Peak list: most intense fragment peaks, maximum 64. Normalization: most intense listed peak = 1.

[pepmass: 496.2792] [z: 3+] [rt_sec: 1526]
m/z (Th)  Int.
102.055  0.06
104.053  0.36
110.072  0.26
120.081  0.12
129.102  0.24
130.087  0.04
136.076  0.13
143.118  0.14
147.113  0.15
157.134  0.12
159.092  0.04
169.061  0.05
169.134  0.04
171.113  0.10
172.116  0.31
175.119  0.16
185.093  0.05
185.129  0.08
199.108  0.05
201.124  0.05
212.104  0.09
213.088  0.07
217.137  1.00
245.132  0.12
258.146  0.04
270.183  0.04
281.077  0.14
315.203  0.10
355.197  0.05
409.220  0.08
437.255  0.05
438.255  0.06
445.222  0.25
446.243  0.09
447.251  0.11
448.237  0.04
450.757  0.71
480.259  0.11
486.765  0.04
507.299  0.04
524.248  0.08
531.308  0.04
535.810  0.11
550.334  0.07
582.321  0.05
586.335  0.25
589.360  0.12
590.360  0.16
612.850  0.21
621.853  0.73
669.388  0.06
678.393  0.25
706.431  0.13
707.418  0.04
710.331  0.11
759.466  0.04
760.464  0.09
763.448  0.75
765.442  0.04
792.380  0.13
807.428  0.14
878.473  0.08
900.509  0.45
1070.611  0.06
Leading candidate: MIATGIHGGVIYVR
Probability correct: 99%
PTMs: none
Mass error: +2.1 ppm
Explained intensity: 65%
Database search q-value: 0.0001
Taxon: Methanococcus maripaludis
Precursor neutral mass: 1485.816 Da
Peak identities: y1 = 175.119, y3 = 437.255, y4 = 550.334, y6 = 706.431, y7 = 763.448, y8 = 900.509, y8^2+ = 450.757, y9^2+ = 507.299, y10 = 1070.611, y10^2+ = 535.810, y11^2+ = 586.335, y12^2+ = 621.853, y13^2+ = 678.393, b2 = 245.132, y12-18^2+ = 612.850, y13-18^2+ = 669.388, a2 = 217.137, internal GI-28 = 143.118, internal IA-28 = 157.134, internal GI = 171.113, internal IA = 185.129, internal GVI = 270.183, internal TGIH = 409.220, imm(M) = 104.053, imm(H) = 110.072, imm(Y) = 136.076

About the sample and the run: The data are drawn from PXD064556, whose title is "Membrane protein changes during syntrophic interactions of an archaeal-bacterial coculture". The study covers Nitratidesulfovibrio vulgaris str. Hildenborough and Methanococcus maripaludis S2. Experimental condition: treatment: monoculture; material: whole cells; medium: CCMA medium, anaerobic, 37 °C; time: stationary phase. Cleavage enzyme: trypsin. Fragment spectra were generated by HCD and measured on Orbitrap Exploris 480.